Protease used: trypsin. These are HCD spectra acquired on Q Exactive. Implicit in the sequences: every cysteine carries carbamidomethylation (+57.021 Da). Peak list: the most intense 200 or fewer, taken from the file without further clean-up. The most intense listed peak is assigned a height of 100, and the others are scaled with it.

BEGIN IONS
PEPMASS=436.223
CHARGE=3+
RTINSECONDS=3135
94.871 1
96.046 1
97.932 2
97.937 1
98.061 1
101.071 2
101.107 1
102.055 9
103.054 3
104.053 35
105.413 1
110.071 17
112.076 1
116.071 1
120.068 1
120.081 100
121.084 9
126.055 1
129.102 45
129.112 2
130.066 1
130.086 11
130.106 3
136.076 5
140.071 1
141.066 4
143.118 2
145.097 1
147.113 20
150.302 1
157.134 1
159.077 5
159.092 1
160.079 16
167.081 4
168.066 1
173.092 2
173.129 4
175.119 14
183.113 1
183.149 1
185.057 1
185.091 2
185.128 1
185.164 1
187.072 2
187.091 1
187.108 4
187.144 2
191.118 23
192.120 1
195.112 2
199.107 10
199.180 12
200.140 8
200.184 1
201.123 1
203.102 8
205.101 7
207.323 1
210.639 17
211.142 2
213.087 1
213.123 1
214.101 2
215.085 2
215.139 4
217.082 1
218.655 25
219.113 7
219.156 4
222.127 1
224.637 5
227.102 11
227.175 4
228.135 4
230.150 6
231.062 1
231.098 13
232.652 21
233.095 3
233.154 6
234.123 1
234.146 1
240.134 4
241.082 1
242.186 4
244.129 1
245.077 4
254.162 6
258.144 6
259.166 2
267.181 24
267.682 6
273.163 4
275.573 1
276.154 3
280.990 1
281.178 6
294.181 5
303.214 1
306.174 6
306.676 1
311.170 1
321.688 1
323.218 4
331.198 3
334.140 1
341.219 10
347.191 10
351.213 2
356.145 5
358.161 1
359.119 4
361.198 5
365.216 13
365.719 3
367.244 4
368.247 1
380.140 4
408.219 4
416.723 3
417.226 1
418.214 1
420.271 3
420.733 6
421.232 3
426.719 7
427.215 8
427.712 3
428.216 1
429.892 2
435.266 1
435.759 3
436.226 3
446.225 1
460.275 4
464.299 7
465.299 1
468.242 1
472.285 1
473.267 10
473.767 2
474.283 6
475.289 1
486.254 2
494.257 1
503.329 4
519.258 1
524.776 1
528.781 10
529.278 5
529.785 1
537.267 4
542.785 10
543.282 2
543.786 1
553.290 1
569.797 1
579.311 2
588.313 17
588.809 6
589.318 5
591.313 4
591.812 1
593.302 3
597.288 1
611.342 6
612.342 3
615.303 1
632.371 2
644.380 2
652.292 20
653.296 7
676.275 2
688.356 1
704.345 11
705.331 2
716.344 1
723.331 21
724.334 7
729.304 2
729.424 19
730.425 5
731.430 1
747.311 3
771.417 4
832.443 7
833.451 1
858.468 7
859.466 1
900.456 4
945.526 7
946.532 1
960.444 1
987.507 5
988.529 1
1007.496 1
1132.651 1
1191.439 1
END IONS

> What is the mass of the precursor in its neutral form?
Subtract 1.00728 from the m/z and multiply the result by 3: 1305.647 Da.

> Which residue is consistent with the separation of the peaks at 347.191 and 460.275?
Subtraction gives 113.084, which matches the residue mass of leucine or isoleucine (L/I) (113.084).

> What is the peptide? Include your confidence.
MTELKDEIAEK
Est. probability: 99%
Alternatives: -

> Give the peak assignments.
y1-H2O (129.102); immonium M (104.053); y1 (147.113); y10 2+ (588.313); y1-NH3 (130.086); y6 (704.345); y9-H2O 2+ (528.781); y3 (347.191); y8 2+ (473.267); immonium E (102.055); y7 (832.443); a2 (205.101); y8 (945.526); y2-H2O (258.144); y9-H2O 2+ 13C (529.278); y4 (460.275); y7 2+ (416.723); p 3+ (436.226); b2 (233.095); y2 (276.154); y8 2+ 13C (473.767); y10-H2O 2+ (579.311); b2-H2O (215.085); y7 2+ 13C (417.226); y8 13C (946.532); y9-H2O 2+ 13C2 (529.785); a3 (334.140); y7 13C (833.451); y4-NH3 2+ (222.127); immonium K (101.107); y2-NH3 2+ (130.066)

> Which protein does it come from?
Prefoldin subunit 4 (NEMVEDRAFT_v1g174565, A7SUS0), residues 35 to 45.

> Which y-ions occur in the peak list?
y1, y2, y3, y4, y6, y7, y8 and y10.